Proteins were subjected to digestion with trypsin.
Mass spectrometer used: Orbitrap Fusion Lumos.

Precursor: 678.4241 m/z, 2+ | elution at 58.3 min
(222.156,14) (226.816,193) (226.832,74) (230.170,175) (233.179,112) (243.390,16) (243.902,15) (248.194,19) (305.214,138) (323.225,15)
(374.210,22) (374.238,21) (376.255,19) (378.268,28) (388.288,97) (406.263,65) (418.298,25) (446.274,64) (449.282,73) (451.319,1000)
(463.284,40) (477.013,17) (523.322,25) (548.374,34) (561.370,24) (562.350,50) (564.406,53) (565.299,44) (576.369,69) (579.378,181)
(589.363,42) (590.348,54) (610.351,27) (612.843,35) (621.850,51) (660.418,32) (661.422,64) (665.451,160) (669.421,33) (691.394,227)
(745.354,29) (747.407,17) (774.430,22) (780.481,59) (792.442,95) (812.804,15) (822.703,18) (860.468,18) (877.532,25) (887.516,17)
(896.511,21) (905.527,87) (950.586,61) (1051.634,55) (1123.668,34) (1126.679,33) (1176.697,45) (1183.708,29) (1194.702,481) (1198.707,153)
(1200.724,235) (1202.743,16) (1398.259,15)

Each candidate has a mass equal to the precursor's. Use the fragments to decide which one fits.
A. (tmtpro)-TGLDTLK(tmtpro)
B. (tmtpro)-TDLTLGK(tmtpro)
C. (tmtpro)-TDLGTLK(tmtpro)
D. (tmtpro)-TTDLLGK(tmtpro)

Option A: (tmtpro)-TGLDTLK(tmtpro). Match counts for b and y ions: 11 for A, 4 for B, 8 for C and 4 for D.

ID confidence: 99%
Annotated peaks:
mz,ion
305.21,tag ion
378.27,a(1)
406.26,b(1)
451.32,y(1)
463.28,b(2)
548.37,a(3)
564.41,y(2)
576.37,b(3)
665.45,y(3)
669.42,prec-18^2
691.39,b(4)
774.43,b(5)-18
780.48,y(4)
792.44,b(5)
877.53,a(6)
887.52,b(6)-18
905.53,b(6)
950.59,y(6)